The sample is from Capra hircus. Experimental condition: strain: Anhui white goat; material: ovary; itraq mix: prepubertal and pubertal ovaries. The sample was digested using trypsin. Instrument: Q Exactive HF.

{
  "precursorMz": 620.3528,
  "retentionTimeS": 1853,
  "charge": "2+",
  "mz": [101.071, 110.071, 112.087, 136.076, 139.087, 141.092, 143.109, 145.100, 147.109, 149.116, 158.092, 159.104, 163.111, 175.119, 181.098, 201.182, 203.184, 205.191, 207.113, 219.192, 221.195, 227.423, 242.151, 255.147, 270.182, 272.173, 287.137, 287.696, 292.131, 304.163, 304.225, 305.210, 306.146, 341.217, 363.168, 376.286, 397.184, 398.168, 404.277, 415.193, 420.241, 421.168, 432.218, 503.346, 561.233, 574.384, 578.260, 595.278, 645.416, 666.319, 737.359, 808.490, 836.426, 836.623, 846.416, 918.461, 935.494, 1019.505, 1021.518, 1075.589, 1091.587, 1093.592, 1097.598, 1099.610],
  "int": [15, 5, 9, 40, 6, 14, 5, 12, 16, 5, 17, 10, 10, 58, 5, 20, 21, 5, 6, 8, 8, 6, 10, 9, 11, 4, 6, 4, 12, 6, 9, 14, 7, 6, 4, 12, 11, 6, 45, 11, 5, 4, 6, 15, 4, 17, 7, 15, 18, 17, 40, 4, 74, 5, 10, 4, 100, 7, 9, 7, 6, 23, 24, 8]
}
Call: [iTRAQ8plex]-VVAAYQER, 99%
PTMs: an iTRAQ 8-plex tag on the N-terminus; Chemical formula: C48[13C]7H90N15[15N]O16; Monoisotopic mass: 1238.6926 Da; Precursor mass error: -1.2 ppm; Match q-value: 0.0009
Peak annotations: 101.07: immonium Q | 112.09: immonium R-NH3 | 136.08: immonium Y | 158.09: y1-NH3 | 175.12: y1 | 242.15: VAA internal | 287.14: y2-NH3 | 292.13: YQ internal | 304.16: y2 | 305.21: tag ion | 306.15: AAY internal | 363.17: AYQ internal | 376.29: a1 | 404.28: b1 | 415.19: y3-NH3 | 421.17: YQE internal | 432.22: y3 | 503.35: b2 | 574.38: b3 | 578.26: y4-NH3 | 595.28: y4 | 645.42: b4 | 666.32: y5 | 737.36: y6 | 808.49: b5 | 836.43: y7